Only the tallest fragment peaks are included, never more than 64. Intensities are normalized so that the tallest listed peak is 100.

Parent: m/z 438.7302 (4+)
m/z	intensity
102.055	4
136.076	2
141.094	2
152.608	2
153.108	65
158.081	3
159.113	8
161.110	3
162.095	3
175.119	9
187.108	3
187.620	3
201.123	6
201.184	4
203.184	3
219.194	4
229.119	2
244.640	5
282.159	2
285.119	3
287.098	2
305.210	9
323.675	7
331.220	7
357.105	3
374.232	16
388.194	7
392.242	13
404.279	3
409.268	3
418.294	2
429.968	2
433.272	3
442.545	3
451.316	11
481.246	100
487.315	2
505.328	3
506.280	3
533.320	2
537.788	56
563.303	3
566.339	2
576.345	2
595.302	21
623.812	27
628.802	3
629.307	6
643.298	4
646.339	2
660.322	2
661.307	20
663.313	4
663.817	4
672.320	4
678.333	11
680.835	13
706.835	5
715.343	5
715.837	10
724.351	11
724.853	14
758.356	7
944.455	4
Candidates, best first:
- (itraq8)-SNGDISVEWERR (prob. 99%)
Chemical formula: C67[13C]7H118N23[15N]O25 | Monoisotopic mass: 1750.8905 Da | Matched intensity: 61% | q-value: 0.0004 | Organism: Phaeodactylum tricornutum
What each peak is:
102.055,Imm-E
159.113,int SV-CO
175.119,y1+
187.108,int SV
201.123,int IS
229.119,int DI
287.098,int NGD
305.210,cleaved tag
323.675,y4++
331.220,y2+
388.194,y5++
392.242,b1+
481.246,y7++
537.788,y8++
563.303,b3+
595.302,y9++
623.812,y10++
629.307,y4-NH3+
646.339,y4+
660.322,b4-H2O+
661.307,b4-NH3+
672.320,y11-NH3++
678.333,b4+
680.835,y11++
758.356,y5-NH3+
944.455,y7-NH3+

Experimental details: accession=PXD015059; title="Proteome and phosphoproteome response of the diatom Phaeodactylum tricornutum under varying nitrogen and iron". Taxon: Phaeodactylum tricornutum. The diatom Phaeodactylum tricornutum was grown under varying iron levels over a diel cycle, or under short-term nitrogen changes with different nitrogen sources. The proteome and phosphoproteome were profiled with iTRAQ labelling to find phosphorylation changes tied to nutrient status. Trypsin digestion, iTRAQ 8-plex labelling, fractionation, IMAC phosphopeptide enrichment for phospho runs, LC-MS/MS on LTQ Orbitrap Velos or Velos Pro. Sample details: material: cells. The protease used was trypsin. Recorded on LTQ Orbitrap Velos.